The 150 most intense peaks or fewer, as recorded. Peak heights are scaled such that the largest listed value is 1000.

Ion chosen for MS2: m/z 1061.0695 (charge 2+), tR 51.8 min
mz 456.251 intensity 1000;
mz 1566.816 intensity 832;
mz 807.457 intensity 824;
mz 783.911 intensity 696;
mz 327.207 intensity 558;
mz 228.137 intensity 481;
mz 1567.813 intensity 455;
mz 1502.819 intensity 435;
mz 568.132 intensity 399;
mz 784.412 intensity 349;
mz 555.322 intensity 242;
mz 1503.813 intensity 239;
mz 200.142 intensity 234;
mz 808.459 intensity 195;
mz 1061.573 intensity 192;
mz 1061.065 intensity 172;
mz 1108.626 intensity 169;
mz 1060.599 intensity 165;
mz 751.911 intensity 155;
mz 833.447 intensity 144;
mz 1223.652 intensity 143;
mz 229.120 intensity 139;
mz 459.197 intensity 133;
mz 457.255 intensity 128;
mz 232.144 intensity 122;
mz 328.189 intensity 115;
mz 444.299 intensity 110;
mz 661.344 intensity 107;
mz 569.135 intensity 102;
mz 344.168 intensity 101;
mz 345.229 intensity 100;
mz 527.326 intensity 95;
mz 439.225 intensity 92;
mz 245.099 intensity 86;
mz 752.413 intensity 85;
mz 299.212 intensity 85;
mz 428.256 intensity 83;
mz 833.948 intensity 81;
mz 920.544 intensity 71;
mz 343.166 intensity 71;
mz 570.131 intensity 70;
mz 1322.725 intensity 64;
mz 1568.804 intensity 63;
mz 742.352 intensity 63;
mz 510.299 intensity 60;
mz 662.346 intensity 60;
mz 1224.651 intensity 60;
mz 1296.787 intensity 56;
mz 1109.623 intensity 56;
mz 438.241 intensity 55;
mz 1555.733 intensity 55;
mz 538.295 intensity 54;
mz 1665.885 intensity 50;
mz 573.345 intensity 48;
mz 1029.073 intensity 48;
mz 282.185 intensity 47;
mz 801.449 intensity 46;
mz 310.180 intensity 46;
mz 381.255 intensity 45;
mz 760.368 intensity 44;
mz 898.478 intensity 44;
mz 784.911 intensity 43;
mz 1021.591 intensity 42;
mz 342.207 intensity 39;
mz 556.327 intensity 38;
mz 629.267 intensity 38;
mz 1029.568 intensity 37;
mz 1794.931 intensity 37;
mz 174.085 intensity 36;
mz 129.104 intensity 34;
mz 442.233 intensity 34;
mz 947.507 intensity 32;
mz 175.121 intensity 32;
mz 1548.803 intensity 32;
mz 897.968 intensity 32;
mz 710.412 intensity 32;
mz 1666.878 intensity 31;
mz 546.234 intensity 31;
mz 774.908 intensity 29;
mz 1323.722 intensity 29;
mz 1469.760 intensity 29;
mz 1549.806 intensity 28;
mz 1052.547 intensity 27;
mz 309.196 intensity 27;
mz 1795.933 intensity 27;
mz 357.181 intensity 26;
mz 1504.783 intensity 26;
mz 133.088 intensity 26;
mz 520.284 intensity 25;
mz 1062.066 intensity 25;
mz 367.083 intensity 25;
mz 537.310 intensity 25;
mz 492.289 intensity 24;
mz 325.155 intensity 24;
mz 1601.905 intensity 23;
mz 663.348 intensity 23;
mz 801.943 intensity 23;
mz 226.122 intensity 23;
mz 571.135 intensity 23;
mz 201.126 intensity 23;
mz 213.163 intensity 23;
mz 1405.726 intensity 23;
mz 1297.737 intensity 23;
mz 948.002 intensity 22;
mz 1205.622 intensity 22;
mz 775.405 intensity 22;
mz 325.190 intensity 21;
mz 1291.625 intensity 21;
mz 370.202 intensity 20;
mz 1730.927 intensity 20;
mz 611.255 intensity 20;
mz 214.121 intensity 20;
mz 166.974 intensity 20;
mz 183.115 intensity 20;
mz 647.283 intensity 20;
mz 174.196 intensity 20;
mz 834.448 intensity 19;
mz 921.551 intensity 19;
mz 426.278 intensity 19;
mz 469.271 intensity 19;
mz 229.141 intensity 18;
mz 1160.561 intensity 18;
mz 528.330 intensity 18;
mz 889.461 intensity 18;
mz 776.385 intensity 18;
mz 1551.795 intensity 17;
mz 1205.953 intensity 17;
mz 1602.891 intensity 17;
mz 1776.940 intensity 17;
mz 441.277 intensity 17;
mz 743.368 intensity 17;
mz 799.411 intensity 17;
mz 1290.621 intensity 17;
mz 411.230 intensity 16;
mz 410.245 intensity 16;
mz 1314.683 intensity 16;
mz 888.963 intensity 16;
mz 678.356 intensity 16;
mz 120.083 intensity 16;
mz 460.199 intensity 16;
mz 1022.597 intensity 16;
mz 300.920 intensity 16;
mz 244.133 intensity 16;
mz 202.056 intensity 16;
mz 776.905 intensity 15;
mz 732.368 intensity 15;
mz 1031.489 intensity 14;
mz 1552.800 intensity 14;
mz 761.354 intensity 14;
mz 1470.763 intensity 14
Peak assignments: y1+ +R (175.12) | y2+ +G (232.14) | y3+ +I (345.23) | y4+ +V (444.30) | y5+ +E (573.35) | y7+ +PH (807.46) | y8+ +I (920.54) | y9+ +T (1021.59) | y10+ +S (1108.63) | y11+ +D (1223.65) | y12+ +V (1322.73) | y13+ +M[Oxidation] (1469.76) | y14+ +P (1566.82) | y14++ (783.91) | y15+ +V (1665.89) | y15++ (833.45) | y16+ +E (1794.93) | y16++ (897.97) | y17++ +V (947.51) | b2+ +NL (228.14) | b3+ +V (327.21) | b4+ +E (456.25) | b5+ +V (555.32) | b7+ +PM[Oxidation] (799.41) | b8+ +V (898.48) | b12+ (1314.68) | b14+ +PH (1548.80) | b16++ +EV (888.96) | y14-CH4SO+ (1502.82) | y14-CH4SO++ (751.91) | y14-H2O++ (774.91) | y15-CH4SO++ (801.45) | y16-CH4SO+ (1730.93) | b3-H2O+ (309.20) | b3-NH3+ (310.18) | b4-H2O+ (438.24) | b4-NH3+ (439.23) | b5-H2O+ (537.31) | b5-NH3+ (538.30) | a2+ (200.14) | a3+ (299.21) | a4+ (428.26) | a5+ (527.33) | p-CH4SO++ (1029.07) | p-NH3++ (1052.55) | p++ (1061.07) | VE-CO internal (201.13) | LV internal (213.16) | VE internal (229.12) | PM[Oxidation] internal (245.10) | VEV internal (328.19) | LVE internal (342.21) | VPM[Oxidation] internal (344.17) | LVEV internal (441.28) | PM[Oxidation]VD internal (459.20) | PM[Oxidation]VDS internal (546.23) | PM[Oxidation]VDST internal (647.28) | b2+ 13C (229.14) | b4+ 13C (457.26) | PM[Oxidation]VD internal 13C (460.20) | a5+ 13C (528.33) | b5+ 13C (556.33) | y14-CH4SO++ 13C (752.41) | y14-H2O++ 13C (775.41) | y14++ 13C (784.41) | y14++ 13C2 (784.91) | y7+ 13C (808.46) | y15++ 13C (833.95) | y15++ 13C2 (834.45) | b16++ 13C (889.46) | y8+ 13C (921.55) | y17++ 13C (948.00) | y9+ 13C (1022.60) | p-CH4SO++ 13C (1029.57) | p++ 13C (1061.57) | p++ 13C2 (1062.07) | y10+ 13C (1109.62) | y11+ 13C (1224.65) | y12+ 13C (1323.72) | y13+ 13C (1470.76) | y14-CH4SO+ 13C (1503.81) | b14+ 13C (1549.81) | y14+ 13C (1567.81) | y14+ 13C2 (1568.80) | y15+ 13C (1666.88) | y16+ 13C (1795.93)
Leading candidate: NLVEVPM[Oxidation]VDSTIPHEVIGR
Conf.: 99%
Close rivals: nothing close
PTMs: oxidation on M7 | Monoisotopic mass: 2120.0936 Da | Intensity explained: 82% | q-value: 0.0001 | Species: Carnobacterium divergens

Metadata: Experimental condition: material: bacterial cells; medium: meat simulation medium; time: exponential growth phase. Proteolytic enzyme: trypsin. Recorded with HCD fragmentation (instrument: Q Exactive HF-X).